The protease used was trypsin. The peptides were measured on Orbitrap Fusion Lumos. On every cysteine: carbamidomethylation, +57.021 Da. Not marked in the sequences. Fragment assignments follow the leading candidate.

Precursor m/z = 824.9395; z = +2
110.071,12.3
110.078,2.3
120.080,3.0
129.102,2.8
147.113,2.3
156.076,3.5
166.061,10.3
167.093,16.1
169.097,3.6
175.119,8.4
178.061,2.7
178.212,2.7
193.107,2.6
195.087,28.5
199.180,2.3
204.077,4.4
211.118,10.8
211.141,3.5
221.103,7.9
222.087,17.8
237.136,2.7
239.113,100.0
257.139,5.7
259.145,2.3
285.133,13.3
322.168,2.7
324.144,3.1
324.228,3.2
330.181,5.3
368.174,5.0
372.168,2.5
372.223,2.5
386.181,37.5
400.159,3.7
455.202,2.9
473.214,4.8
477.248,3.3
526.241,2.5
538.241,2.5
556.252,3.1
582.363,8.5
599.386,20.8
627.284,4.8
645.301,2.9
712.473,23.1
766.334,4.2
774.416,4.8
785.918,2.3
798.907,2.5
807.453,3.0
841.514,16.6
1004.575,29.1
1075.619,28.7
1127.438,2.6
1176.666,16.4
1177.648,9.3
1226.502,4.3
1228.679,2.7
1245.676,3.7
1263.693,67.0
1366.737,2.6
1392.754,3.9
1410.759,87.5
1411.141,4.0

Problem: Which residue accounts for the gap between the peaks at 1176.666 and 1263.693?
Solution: Observed 87.027, residue mass 87.032, matched to serine (S).

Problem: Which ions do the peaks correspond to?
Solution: immonium H 110.071; immonium F 120.080; y1 175.119; a2 211.118; b2-H2O 221.103; b2 239.113; int(HF-CO) 257.139; int(HF) 285.133; int(LPL) 324.228; b3-H2O 368.174; int(HFS) 372.168; y3-NH3 372.223; b3 386.181; b4-H2O 455.202; b4 473.214; b5-H2O 556.252; y5-NH3 582.363; y5 599.386; b6-H2O 627.284; b6 645.301; y6 712.473; y13++ 774.416; y7 841.514; y8 1004.575; y9 1075.619; y10 1176.666; y11-H2O 1245.676; y11 1263.693; y12-H2O 1392.754; y12 1410.759

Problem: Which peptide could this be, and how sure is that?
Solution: THFSTAYELPLLTR
Certainty: 0.99

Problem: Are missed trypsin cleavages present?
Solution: Zero missed sites.